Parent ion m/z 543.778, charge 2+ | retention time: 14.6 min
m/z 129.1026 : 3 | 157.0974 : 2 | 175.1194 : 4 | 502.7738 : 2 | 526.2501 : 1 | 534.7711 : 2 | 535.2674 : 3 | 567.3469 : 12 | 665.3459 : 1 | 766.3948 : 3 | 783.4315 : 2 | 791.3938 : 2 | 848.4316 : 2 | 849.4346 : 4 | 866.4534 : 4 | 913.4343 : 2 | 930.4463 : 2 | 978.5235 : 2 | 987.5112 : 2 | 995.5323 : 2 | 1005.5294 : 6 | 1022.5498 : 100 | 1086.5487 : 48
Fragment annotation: y1+ +R 175.1194 | y4+ +VHR 567.3469 | y6+ +TD 783.4315 | y7+ +M[+15.9949] 930.4463 | b2+ +GV 157.0974 | y5-NH3+ 665.3459 | y6-NH3+ 766.3948 | y7-NH3+ 913.4343 | a2+ 129.1026 | precursor-H2O++ 534.7711 | precursor-NH3++ 535.2674 | precursor+ 1086.5487
Call: GVM[+15.9949]TDVHRR, secure, 99%
Mods: oxidation on M3; Matched intensity: 40%; Bond coverage: 4 of 8; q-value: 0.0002; Neutral mass: 1085.541 Da; Stretches of unproven order: G1-V2, T4-D5, V6-R8

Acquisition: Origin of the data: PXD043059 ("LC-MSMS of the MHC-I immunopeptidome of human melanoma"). Sample: Homo sapiens. Experimental condition: extract: MHC class I immunoprecipitated peptides. No protease digestion was performed before the peptides were measured. The measurements were made on orbitrap.